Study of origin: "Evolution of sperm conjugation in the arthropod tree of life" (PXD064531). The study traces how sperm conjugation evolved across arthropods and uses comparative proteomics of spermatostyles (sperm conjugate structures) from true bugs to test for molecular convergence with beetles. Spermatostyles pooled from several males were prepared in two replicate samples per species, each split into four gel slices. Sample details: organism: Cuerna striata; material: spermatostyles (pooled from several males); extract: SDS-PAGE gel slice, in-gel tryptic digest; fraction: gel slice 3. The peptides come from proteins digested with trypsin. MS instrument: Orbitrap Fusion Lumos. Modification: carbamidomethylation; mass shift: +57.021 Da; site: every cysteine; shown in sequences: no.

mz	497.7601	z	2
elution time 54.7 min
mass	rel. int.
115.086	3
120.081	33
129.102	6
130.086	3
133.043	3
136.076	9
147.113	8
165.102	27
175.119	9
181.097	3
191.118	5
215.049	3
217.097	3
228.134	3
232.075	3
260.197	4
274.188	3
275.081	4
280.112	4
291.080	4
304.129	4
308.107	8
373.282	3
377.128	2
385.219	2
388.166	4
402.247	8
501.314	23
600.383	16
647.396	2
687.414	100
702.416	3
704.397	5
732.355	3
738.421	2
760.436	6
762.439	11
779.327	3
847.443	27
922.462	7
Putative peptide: FCSVVQVR
Reliability: very high, 99%
Modified residues: only the fixed ones; Formula: C43H71N13O12S; Precursor error: -0.9 ppm; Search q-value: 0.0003; Observed mass: 993.506 Da; Order taken from the database: none
Marked peaks:
175.119,y1
274.188,y2
402.247,y3
501.314,y4
600.383,y5
687.414,y6
847.443,y7
308.107,b2
385.219,y3-NH3
377.128,b3-H2O
280.112,a2
228.134,int VQ
120.081,Imm-F
133.043,Imm-C(cam)